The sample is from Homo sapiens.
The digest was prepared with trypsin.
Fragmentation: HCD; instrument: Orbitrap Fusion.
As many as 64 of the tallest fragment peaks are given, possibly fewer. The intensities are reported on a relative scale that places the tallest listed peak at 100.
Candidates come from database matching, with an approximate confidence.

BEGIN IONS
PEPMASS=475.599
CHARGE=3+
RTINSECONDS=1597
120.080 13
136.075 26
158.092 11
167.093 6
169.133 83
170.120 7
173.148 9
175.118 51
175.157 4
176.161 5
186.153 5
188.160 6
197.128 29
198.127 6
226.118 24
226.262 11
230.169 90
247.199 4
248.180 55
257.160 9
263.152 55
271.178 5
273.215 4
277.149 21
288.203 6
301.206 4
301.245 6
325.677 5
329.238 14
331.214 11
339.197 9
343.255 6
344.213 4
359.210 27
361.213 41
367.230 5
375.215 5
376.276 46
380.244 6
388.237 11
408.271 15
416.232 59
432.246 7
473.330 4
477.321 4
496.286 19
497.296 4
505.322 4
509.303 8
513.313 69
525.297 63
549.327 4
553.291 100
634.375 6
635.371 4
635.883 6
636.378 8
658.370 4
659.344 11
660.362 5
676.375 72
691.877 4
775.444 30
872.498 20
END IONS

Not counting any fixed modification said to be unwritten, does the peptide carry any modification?
Yes, it bears a TMT 6/10/11-plex tag on the N-terminus.

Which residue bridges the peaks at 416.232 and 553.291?
The residue mass of histidine (H) is 137.059, which matches the gap of 137.059.

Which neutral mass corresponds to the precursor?
It comes to 1423.775 Da, via (m/z − 1.00728) × 3.

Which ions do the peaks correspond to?
ion	m/z
Y immonium	136.075
y1-NH3	158.092
internal PV-CO	169.133
y1	175.118
internal PV	197.128
internal PQ	226.118
whole tag	230.169
y4++	257.160
y2-NH3	271.178
b3++	277.149
y2	288.203
b4++	325.677
a1	331.214
b1	359.210
a2	388.237
b2	416.232
y4-NH3	496.286
y4	513.313
a3	525.297
b3	553.291
y5-NH3	659.344
y5	676.375
y6	775.444
y7	872.498

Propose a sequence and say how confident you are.
- [+229.1629]-EGHPVYPQLR [99%]

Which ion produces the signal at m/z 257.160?
m/z 257.160 represents y4++, namely the last 4 residues (PQLR), charge 2+.

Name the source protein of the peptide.
BAG family molecular chaperone regulator 3 (BAG3, O95817), residues 81 to 90.